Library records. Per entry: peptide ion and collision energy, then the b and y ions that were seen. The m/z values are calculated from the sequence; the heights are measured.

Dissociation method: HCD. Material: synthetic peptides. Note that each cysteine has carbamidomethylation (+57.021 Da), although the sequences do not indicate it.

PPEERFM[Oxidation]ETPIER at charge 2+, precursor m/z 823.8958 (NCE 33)
175.119:100 y1
195.113:5 b2
304.162:6 y2
324.155:5 b3
453.198:6 b4
514.298:31 y4
597.800:19 y9^2
609.299:15 b5
615.346:58 y5
662.322:61 y10^2
726.843:15 y11^2
736.840:8 b12^2
744.389:8 y6
756.367:5 b6
775.369:23 y12^2
1032.446:13 b8
1038.492:8 y8
1472.673:18 b12

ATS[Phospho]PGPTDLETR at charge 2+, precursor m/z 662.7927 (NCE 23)
173.092:11 b2
175.119:10 y1
276.167:18 y2
340.090:67 b3
405.209:10 y3
416.214:49 y7^2
493.251:86 y9^2
494.165:15 b5
518.293:14 y4
576.750:64 y10^2
627.274:9 y11^2
633.320:13 y5
831.421:46 y7
888.442:13 y8
985.495:100 y9

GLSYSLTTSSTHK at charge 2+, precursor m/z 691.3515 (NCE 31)
147.113:15 y1
171.113:36 b2
258.145:45 b3
284.172:16 y2
381.193:2 y7^2
385.219:8 y3
421.208:3 b4
437.735:2 y8^2
472.251:16 y4
481.251:10 y9^2
508.240:6 b5
559.283:23 y5
562.783:16 y10^2
606.299:26 y11^2
621.324:3 b6
660.331:42 y6
662.841:3 y12^2
761.379:91 y7
874.463:54 y8
961.495:100 y9
1124.558:29 y10
1211.590:31 y11
1235.590:4 b12